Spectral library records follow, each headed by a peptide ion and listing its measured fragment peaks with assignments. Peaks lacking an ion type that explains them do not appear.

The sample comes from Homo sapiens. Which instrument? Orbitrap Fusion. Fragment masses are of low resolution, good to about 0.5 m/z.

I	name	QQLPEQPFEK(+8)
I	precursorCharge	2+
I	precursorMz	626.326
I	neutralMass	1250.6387
m/z	intensità	assegnazione
120.11	805	imm F
137.10	2502	y1-H2O
155.09	1775	y1
229.13	646	a2
239.10	4692	b2-H2O
240.06	5844	b2-NH3
257.09	3015	b2
266.13	1478	y2-H2O
284.15	1698	y2
352.20	3037	b3-H2O
370.18	1288	b3
431.25	867	y3
441.84	4724	y7²⁺
510.29	676	y4-H2O
528.29	8359	y4
529.28	2851	y4 M+1
578.30	698	b5-H2O
617.49	2571	precursor-H2O²⁺
638.33	1606	y5-H2O
639.34	2376	y5-NH3
640.34	901	y5-NH3 M+1
656.34	1119	y5
706.38	2065	b6-H2O
767.39	950	y6-H2O
785.44	1570	y6
865.45	573	y7-NH3
882.45	9999	y7
883.44	4206	y7 M+1
995.54	2553	y8
996.52	1639	y8 M+1
END
Certainty: 0.99

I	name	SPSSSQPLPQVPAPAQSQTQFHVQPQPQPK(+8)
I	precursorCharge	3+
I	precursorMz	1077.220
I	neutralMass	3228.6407
m/z	intensità	assegnazione
157.03	767	a2
185.07	1282	b2
252.14	2524	y2
254.08	922	b3-H2O
272.08	695	b3
341.07	1127	b4-H2O
359.10	744	b4
428.13	790	b5-H2O
446.14	668	b5
465.25	842	y8²⁺
477.28	2988	y4
478.16	648	y4 M+1
533.89	599	y9²⁺
556.24	1908	b6-H2O
574.21	2145	b6
575.25	727	b6 M+1
702.41	3440	y6
703.39	1549	y6 M+1
766.32	1089	b8-H2O
784.34	1691	b8
785.43	1009	b8 M+1
812.45	646	y7-H2O
813.44	1544	y7-NH3
814.42	702	y7-NH3 M+1
829.58	873	y14²⁺
830.46	1300	y7
831.36	576	y7 M+1
929.36	1289	y8 or y16²⁺
977.73	4714	y17²⁺
1009.51	666	b10
1061.72	9999	y19²⁺
1066.54	1866	y9
1067.53	901	y9 M+1
1108.56	1374	b11
1213.63	1095	y10
1214.79	1305	y22-H2O²⁺
1223.84	5888	y22²⁺
1328.93	1754	y24²⁺
1442.66	759	y12
1657.69	997	y14
END
Certainty: 0.99

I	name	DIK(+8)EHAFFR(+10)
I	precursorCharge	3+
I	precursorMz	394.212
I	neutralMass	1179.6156
m/z	intensità	assegnazione
110.11	3484	imm H
120.15	9999	imm F
167.08	929	y1-H2O or y2²⁺
185.18	3571	y1
201.15	6420	a2
229.15	1401	b2
248.12	998	b4²⁺
314.22	1433	y2-H2O
316.16	987	b5²⁺
332.22	1589	y2
333.15	4440	b8³⁺
344.28	3000	y5²⁺
479.27	3325	y3
480.24	673	y3 M+1
550.31	5395	y4
551.28	1176	y4 M+1
687.38	2893	y5
688.42	852	y5 M+1
816.42	1616	y6
817.43	628	y6 M+1
END
Certainty: 0.99